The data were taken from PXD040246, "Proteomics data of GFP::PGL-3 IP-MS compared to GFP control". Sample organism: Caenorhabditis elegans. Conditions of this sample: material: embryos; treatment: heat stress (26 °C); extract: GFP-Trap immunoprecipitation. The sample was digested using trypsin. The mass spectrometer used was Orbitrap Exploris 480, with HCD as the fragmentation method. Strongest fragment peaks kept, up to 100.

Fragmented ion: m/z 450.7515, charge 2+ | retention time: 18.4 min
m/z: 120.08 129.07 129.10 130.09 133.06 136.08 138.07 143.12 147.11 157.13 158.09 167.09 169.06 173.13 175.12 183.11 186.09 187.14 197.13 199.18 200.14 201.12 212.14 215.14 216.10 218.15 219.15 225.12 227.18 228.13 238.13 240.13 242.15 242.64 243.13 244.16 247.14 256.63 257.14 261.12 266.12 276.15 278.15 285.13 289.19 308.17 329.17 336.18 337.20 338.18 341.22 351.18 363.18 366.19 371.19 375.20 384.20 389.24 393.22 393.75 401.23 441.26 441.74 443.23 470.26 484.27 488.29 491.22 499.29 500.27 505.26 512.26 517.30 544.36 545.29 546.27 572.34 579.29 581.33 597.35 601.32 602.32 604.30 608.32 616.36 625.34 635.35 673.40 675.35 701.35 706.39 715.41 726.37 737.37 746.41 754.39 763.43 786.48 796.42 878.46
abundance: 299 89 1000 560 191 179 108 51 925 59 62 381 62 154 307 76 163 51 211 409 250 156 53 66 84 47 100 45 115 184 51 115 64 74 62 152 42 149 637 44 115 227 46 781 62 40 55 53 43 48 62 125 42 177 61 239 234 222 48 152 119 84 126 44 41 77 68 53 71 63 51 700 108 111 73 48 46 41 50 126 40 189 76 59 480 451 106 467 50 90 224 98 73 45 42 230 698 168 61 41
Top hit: HFVQLEK
Confidence: 99%
Modified residues: none
Elemental formula: C42H65N11O11
Calculated mass: 899.4865 Da
Mass error: +2.2 ppm
Share of listed intensity explained: 58%
Observed mass: 899.488 Da
Annotation: 120.08 [imm F] | 129.10 [y1-H2O] | 130.09 [y1-NH3] | 147.11 [y1] | 200.14 [internal VQ-CO] | 215.14 [internal LE-CO] | 219.15 [internal FV-CO] | 225.12 [internal LE-H2O] | 228.13 [internal VQ] | 242.15 [internal QL] | 243.13 [internal LE] | 247.14 [internal FV] | 256.63 [b4(2+)] | 257.14 [a2] | 276.15 [y2] | 285.13 [b2] | 341.22 [internal VQL] | 366.19 [b3-H2O] | 371.19 [internal QLE] | 375.20 [internal FVQ] | 384.20 [b3] | 389.24 [y3] | 470.26 [internal VQLE] | 484.27 [a4] | 488.29 [internal FVQL] | 499.29 [y4-H2O] | 500.27 [y4-NH3] | 512.26 [b4] | 517.30 [y4] | 597.35 [a5] | 608.32 [b5-NH3] | 616.36 [y5] | 625.34 [b5] | 746.41 [y6-NH3] | 754.39 [b6] | 763.43 [y6]